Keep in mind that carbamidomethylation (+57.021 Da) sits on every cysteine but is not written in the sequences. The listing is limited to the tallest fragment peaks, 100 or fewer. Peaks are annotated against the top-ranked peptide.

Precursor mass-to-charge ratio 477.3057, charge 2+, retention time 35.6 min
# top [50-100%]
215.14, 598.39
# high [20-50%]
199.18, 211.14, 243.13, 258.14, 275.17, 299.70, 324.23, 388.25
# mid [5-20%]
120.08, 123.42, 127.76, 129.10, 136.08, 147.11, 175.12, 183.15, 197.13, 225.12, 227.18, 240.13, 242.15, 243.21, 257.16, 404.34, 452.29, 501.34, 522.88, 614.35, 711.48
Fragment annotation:
- 147.11: y1
- 275.17: y2
- 388.25: y3
- 501.34: y4
- 598.39: y5
- 299.70: y5²⁺
- 711.48: y6
- 243.13: b2
- 129.10: y1-H2O
- 257.16: y2-H2O
- 258.14: y2-NH3
- 225.12: b2-H2O
- 215.14: a2
- 183.15: int. LP-CO
- 199.18: int. LL-CO
- 211.14: int. LP
- 227.18: int. LL
- 242.15: int. IQ
- 324.23: int. LLP
- 452.29: int. PLIQ
Peptide: ELLPLIQK
Certainty: 50%
Also possible: EILPILQK - 50%

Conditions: Cleaved with trypsin. Fragmentation: HCD; instrument: Q Exactive HF.